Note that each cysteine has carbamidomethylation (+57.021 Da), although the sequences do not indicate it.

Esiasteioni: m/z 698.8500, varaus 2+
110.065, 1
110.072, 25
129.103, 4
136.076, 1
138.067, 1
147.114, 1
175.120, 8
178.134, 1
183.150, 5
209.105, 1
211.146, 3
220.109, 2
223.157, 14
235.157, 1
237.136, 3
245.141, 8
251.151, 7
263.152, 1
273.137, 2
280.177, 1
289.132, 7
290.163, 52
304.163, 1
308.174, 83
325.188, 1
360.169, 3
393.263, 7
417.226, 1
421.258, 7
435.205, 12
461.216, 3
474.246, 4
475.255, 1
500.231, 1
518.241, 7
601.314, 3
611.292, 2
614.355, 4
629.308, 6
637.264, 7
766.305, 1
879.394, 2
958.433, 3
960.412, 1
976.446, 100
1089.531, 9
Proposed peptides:
#1 GIHIPLESDMER: secure
Mods: none; Formula: C59H97N17O20S; Monoisotopic mass: 1395.6816 Da; Protein: Amine oxidase [copper-containing] 2 (AOC2, O75106); Protein's organism: Homo sapiens; Measured neutral mass: 1395.685 Da; Order taken from the database: G1-H3, S8-D9
Matched peaks: y1 at 175.12, y2 at 304.16, y3 at 435.21, y5 at 637.26, y6 at 766.31, y7 at 879.39, y8 at 976.45, y9 at 1089.53, b3 at 308.17, b4 at 421.26, y8-H2O at 958.43, b3-H2O at 290.16, a3 at 280.18, a4 at 393.26, int IP-CO at 183.15, int IP at 211.15, int IH-CO at 223.16, int IH at 251.15, immonium H at 110.07

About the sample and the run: organism=Homo sapiens. Peptides were fragmented with HCD.